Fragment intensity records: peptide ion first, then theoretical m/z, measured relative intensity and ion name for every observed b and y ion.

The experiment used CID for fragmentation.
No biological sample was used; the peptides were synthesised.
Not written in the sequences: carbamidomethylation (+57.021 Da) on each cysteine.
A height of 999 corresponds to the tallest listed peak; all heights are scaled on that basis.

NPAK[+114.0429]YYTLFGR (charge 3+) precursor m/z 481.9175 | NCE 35
-----
175.119: 30 = y1
190.108: 20 = y3^2+
212.103: 90 = b2
232.140: 150 = y2
246.650: 90 = y4^2+
263.143: 10 = b4^2+
283.140: 40 = b3
297.174: 70 = y5^2+
344.674: 90 = b5^2+
379.209: 999 = y3
426.206: 260 = b6^2+
460.237: 240 = y7^2+
492.293: 460 = y4
525.278: 80 = b4
533.272: 280 = b8^2+
581.306: 250 = y8^2+
593.341: 639 = y5
606.806: 130 = b9^2+
616.825: 160 = y9^2+
635.317: 70 = b10^2+
665.351: 230 = y10^2+
688.341: 80 = b5
756.404: 60 = y6
851.405: 50 = b6
919.467: 20 = y7
952.452: 30 = b7
-----

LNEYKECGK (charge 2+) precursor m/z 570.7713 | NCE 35
-----
204.134: 40 = y2
228.134: 200 = b2
357.177: 200 = b3
364.165: 220 = y3
389.193: 40 = b6^2+
392.687: 40 = y6^2+
457.208: 120 = y7^2+
469.208: 40 = b7^2+
493.208: 440 = y4
497.719: 100 = b8^2+
514.229: 999 = y8^2+
520.240: 100 = b4
621.302: 340 = y5
648.335: 60 = b5
777.378: 160 = b6
784.366: 659 = y6
913.408: 519 = y7
937.408: 60 = b7
994.430: 100 = b8
1027.451: 60 = y8
-----

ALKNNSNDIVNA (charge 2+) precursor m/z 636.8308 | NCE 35
-----
204.098: 80 = y2
303.166: 70 = y3
313.223: 10 = b3
314.674: 20 = b6^2+
416.250: 40 = y4
427.266: 30 = b4
429.209: 10 = b8^2+
485.751: 70 = b9^2+
531.277: 30 = y5
535.285: 150 = b10^2+
541.309: 130 = b5
544.770: 300 = y10^2+
592.307: 340 = b11^2+
601.312: 579 = y11^2+
628.341: 999 = b6
645.320: 20 = y6
732.352: 100 = y7
742.384: 120 = b7
846.395: 80 = y8
857.411: 80 = b8
960.438: 50 = y9
970.495: 230 = b9
1069.564: 440 = b10
1088.533: 70 = y10
-----

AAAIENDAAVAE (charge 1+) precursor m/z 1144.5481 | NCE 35
-----
456.245: 10 = b5
570.288: 30 = b6
685.315: 60 = b7
689.310: 20 = y7
756.352: 80 = b8
818.353: 30 = y8
827.389: 300 = b9
926.458: 999 = b10
931.437: 10 = y9
997.495: 490 = b11
1002.474: 10 = y10
-----

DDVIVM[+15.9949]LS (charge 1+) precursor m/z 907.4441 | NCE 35
-----
330.130: 10 = b3
366.169: 40 = y3
443.214: 30 = b4
465.238: 80 = y4
542.282: 90 = b5
578.322: 30 = y5
677.390: 10 = y6
689.317: 300 = b6
802.401: 999 = b7
-----

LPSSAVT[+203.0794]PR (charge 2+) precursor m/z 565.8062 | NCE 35
-----
175.119: 30 = y1
211.144: 130 = b2
272.172: 210 = y2
298.176: 90 = b3
338.187: 30 = y4^2+
373.706: 619 = y5^2+
385.208: 190 = b4
456.245: 410 = b5
509.264: 999 = y8^2+
555.314: 330 = b6
675.367: 10 = y4
746.404: 190 = y5
859.441: 10 = b7
920.468: 310 = y7
1017.521: 30 = y8
-----

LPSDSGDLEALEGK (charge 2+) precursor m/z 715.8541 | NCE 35
-----
204.134: 20 = y2
211.144: 10 = b2
298.176: 10 = b3
333.177: 40 = y3
413.203: 40 = b4
446.261: 50 = y4
500.235: 40 = b5
517.298: 100 = y5
557.257: 10 = b6
646.341: 80 = y6
659.312: 999 = y13^2+
672.284: 100 = b7
759.425: 130 = y7
785.368: 20 = b8
874.452: 50 = y8
914.410: 40 = b9
931.473: 130 = y9
985.447: 50 = b10
1018.505: 170 = y10
1098.531: 50 = b11
1133.532: 110 = y11
1220.564: 270 = y12
1227.574: 70 = b12
1317.617: 30 = y13
-----

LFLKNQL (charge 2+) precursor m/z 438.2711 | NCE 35
-----
132.102: 30 = y1
260.160: 10 = y2
261.160: 440 = b2
308.694: 20 = b5^2+
372.724: 120 = b6^2+
374.244: 80 = b3
381.729: 140 = y6^2+
502.339: 170 = b4
615.382: 999 = y5
616.382: 290 = b5
744.440: 110 = b6
762.451: 70 = y6
-----

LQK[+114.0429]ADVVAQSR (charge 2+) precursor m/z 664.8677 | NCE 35
-----
242.150: 120 = b2
262.151: 110 = y2
390.210: 150 = y3
461.247: 609 = y4
470.267: 20 = b8^2+
484.288: 539 = b3
544.296: 999 = y9^2+
555.325: 200 = b4
560.315: 509 = y5
577.812: 10 = b10^2+
608.326: 529 = y10^2+
659.383: 150 = y6
670.352: 20 = b5
769.420: 200 = b6
774.410: 559 = y7
845.448: 959 = y8
868.489: 300 = b7
939.526: 100 = b8
1067.584: 100 = b9
1087.585: 579 = y9
1154.616: 30 = b10
-----